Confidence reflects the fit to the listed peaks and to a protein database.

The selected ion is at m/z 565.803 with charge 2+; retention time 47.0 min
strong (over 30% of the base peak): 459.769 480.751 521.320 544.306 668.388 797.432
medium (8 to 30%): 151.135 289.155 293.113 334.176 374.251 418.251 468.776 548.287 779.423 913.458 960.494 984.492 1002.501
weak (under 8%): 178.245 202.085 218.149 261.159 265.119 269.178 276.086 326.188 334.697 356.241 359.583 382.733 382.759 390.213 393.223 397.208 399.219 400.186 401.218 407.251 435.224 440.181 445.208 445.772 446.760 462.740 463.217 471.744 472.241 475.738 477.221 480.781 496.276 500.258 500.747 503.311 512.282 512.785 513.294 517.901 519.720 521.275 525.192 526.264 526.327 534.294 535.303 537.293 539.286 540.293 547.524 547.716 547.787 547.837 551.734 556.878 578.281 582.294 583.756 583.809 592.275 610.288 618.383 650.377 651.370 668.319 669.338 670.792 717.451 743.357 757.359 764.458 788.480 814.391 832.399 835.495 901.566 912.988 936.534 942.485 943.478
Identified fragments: y2 218.149, y3 374.251, y4 521.320, y5 668.388, y5^2 334.697, y6 797.432, y6^2 399.219, y7 960.494, y7^2 480.751, y8^2 537.293, b3 334.176, b4 463.217, b5 610.288, b6 757.359, b7 913.458, b8 984.492, y3-H2O 356.241, y4-H2O 503.311, y5-NH3^2 326.188, y6-H2O 779.423, y6-H2O^2 390.213, y7-H2O 942.485, y7-H2O^2 471.744, y7-NH3^2 472.241, b4-H2O 445.208, b5-H2O 592.275, a4 435.224, a5 582.294, internal YE-CO 265.119, internal YE 293.113, internal YEF 440.181
Suggested sequence: GLYEFFRAK
Certainty: secure, 99%
Competing matches: none close
Elemental formula: C55H79N13O13
Monoisotopic mass: 1129.5920 Da
Bonds covered: 8 of 8
Protein match: Calcium homeostasis endoplasmic reticulum protein (CHERP, Q8IWX8)
Location: 712-720
Precursor neutral mass: 1129.591 Da

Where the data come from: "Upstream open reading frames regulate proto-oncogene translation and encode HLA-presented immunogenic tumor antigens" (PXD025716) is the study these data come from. Organism(s): Homo sapiens. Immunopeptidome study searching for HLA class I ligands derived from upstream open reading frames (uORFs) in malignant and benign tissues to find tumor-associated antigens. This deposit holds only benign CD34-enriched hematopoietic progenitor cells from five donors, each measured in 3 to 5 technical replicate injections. The sample: material: CD34-enriched hematopoietic progenitor cells from mobilized blood; clinical group: benign (no hematological malignancy); extract: HLA class I peptides (W6/32 immunoaffinity); method: nano-LC-MS/MS, Orbitrap Fusion Lumos, CID, positive. Peptides analyzed as is, no protease digest. Ions fragmented via CID.